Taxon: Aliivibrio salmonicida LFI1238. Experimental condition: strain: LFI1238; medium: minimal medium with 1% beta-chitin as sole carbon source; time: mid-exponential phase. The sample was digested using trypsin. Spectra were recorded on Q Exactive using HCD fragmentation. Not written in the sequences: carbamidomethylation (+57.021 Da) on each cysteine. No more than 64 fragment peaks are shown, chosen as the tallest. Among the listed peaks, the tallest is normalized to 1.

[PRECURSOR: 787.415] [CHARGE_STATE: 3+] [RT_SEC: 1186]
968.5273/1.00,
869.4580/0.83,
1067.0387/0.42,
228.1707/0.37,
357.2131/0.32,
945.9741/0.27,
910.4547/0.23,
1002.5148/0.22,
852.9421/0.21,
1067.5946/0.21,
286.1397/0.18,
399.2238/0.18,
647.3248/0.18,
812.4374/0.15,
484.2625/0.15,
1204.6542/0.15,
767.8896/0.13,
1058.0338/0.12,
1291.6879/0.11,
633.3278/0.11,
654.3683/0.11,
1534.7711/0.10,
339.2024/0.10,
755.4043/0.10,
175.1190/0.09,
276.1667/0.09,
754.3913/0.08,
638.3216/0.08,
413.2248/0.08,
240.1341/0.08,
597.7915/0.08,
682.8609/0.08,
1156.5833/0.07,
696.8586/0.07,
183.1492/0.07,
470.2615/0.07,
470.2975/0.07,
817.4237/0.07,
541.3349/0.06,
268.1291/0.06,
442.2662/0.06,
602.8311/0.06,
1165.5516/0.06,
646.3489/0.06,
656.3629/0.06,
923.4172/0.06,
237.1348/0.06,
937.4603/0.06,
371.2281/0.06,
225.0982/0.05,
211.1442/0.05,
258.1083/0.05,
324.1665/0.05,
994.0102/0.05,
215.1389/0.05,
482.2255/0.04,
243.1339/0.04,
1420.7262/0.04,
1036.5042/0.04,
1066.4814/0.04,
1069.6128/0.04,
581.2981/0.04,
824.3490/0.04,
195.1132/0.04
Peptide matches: {"VKELADAVNESHVVGGTGIAHTR": "99%"}
Elemental formula: C100H166N32O34
Calculated monoisotopic mass: 2359.2244 Da
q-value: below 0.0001
Precursor neutral mass: 2359.223 Da
Order taken from the database: G16-T17, G18-I19
Annotated peaks: y1 = 175.1190 | b2-NH3 = 211.1442 | internal EL-CO = 215.1389 | internal SH = 225.0982 | b2 = 228.1707 | internal HV = 237.1348 | internal EL = 243.1339 | internal ADA = 258.1083 | y2 = 276.1667 | internal DAV = 286.1397 | internal SHV = 324.1665 | b3-H2O = 339.2024 | b3 = 357.2131 | internal KEL = 371.2281 | y3 = 413.2248 | internal KELA = 442.2662 | b4 = 470.2975 | y4 = 484.2625 | b5 = 541.3349 | y12^2+ = 602.8311 | b12-H2O^2+ = 638.3216 | y13^2+ = 646.3489 | b12^2+ = 647.3248 | y6 = 654.3683 | b6 = 656.3629 | b13^2+ = 696.8586 | y22^3+ = 754.3913 | y15^2+ = 767.8896 | y8 = 812.4374 | y16^2+ = 817.4237 | y17^2+ = 852.9421 | y9 = 869.4580 | y18^2+ = 910.4547 | y19-NH3^2+ = 937.4603 | y19^2+ = 945.9741 | y10 = 968.5273 | y20-NH3^2+ = 994.0102 | y20^2+ = 1002.5148 | y21-H2O^2+ = 1058.0338 | y21^2+ = 1067.0387 | y11 = 1067.5946 | b11 = 1156.5833 | y12 = 1204.6542 | y13 = 1291.6879 | y14 = 1420.7262 | y15 = 1534.7711